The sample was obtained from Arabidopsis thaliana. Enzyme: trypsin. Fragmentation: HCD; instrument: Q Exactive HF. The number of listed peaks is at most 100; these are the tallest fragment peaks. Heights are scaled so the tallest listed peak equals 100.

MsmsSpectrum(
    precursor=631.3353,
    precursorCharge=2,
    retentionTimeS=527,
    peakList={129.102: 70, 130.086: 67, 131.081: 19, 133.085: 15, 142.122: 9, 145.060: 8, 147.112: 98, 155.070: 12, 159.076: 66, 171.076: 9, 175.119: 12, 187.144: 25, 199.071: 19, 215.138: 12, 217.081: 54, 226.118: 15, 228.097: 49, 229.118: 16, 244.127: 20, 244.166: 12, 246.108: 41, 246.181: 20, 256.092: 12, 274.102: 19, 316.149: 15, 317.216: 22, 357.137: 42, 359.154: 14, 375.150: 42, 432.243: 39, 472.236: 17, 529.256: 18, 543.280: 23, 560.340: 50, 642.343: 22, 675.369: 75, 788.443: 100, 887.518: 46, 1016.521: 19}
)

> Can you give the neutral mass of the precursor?
The value is 1260.656 Da, the product of (m/z − 1.00728) and 2.

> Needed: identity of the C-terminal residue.
It is lysine (K).

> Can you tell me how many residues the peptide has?
Length: 12 residues.

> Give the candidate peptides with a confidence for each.
* TGSEVLDKDAVK - high, 99%

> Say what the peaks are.
  147.112 y1 +K
  246.181 y2 +V
  317.216 y3 +A
  432.243 y4 +D
  560.340 y5 +K
  675.369 y6 +D
  788.443 y7 +L
  887.518 y8 +V
  159.076 b2 +TG
  246.108 b3 +S
  375.150 b4 +E
  129.102 y1-H2O
  130.086 y1-NH3
  228.097 b3-H2O
  357.137 b4-H2O
  131.081 a2
  145.060 internal GS
  199.071 internal SE-H2O
  217.081 internal SE
  229.118 internal EV
  244.127 internal DK
  256.092 internal GSE-H2O
  274.102 internal GSE
  316.149 internal SEV
  359.154 internal DKD
  472.236 internal LDKD

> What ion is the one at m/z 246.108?
The ion at m/z 246.108 is b3, corresponding to the first 3 residues (TGS), charge 1+.